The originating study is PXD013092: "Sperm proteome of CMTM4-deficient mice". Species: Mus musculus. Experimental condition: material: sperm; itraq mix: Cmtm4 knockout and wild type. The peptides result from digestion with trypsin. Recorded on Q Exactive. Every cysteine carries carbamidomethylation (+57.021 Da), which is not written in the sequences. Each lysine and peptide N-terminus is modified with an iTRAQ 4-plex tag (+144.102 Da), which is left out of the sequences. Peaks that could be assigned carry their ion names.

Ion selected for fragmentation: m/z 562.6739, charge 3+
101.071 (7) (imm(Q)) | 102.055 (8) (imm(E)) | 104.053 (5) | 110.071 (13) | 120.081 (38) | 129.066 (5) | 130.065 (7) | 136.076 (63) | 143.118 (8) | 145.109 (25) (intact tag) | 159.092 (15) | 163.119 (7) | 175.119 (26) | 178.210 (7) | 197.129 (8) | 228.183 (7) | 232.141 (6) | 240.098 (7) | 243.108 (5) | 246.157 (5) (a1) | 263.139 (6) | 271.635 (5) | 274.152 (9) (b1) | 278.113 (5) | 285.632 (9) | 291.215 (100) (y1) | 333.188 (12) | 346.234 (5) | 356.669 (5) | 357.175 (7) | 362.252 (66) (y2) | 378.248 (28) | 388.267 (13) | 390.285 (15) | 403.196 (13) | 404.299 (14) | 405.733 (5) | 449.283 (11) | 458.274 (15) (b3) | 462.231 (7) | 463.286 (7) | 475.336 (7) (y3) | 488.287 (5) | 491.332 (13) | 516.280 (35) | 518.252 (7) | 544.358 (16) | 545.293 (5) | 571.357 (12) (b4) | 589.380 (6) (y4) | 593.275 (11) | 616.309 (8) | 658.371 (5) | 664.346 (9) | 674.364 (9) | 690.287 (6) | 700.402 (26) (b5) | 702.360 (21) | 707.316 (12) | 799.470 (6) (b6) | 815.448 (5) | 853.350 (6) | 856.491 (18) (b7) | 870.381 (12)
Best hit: ELAIEVGLQNIAK
Est. probability: 99%
Modifications: only the fixed ones
Precursor mass error: +1.9 ppm
Share of listed intensity explained: 35%
Species: Mus musculus
Precursor neutral mass: 1685.000 Da